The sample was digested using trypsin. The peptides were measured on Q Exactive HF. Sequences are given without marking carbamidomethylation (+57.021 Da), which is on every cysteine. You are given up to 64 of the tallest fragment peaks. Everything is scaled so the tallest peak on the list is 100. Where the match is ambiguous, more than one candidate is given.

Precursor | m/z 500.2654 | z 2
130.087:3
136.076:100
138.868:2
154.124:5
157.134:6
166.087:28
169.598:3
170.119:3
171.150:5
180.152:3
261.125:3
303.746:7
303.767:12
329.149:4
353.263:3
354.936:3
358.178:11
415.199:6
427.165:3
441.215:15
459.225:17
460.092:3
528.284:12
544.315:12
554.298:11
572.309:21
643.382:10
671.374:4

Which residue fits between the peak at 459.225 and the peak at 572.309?
The spacing of 113.084 matches leucine or isoleucine (L/I), whose residue mass is 113.084.

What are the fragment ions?
136.076 immonium Y, 166.087 y1, 572.309 b5, 459.225 b4, 441.215 b4-H2O, 544.315 a5, 554.298 b5-H2O, 358.178 b3, 643.382 a6, 329.149 y2, 671.374 b6, 261.125 int PY

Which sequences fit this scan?
PPYTIVYF (firm, 99%)

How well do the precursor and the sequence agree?
Calculated m/z: 500.2629; error: +4.9 ppm.

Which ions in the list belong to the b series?
b3, b4, b5 and b6.